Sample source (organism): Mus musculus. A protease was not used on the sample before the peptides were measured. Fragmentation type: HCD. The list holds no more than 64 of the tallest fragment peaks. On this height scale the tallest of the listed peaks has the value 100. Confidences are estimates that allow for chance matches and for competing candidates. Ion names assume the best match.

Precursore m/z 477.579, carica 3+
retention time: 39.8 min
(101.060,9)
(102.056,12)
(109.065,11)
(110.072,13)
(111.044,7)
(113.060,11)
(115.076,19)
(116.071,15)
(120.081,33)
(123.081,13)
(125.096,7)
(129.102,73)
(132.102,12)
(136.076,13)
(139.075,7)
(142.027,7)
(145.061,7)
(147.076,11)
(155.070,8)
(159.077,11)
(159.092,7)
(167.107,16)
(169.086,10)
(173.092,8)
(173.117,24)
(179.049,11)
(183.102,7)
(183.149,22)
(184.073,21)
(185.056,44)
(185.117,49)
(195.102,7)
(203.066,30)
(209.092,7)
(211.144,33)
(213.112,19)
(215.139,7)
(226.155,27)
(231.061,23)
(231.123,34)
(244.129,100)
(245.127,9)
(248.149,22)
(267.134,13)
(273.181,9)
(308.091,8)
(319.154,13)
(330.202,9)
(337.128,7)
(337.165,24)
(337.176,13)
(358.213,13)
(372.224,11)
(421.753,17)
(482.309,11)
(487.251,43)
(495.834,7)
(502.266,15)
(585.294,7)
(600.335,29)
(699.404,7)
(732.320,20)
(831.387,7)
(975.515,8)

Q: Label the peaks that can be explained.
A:
- 244.129: y2
- 487.251: y4
- 120.081: immonium F
- 203.066: a2
- 600.335: y5
- 231.061: b2
- 732.320: b6
- 502.266: internal PKFE
- 102.056: immonium E
- 147.076: y1
- 372.224: y3
- 975.515: y8
- 831.387: b7
- 585.294: b10-H2O(2+)
- 699.404: y6

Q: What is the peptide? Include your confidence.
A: DDPKFEVIDKPQ
Certainty: 0.99
Close rivals: nothing close

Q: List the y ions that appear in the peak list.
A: y1, y2, y3, y4, y5, y6 and y8.

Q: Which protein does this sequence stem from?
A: ATP synthase peripheral stalk subunit F6, mitochondrial (Atp5pf, P97450), residues 96 to 107.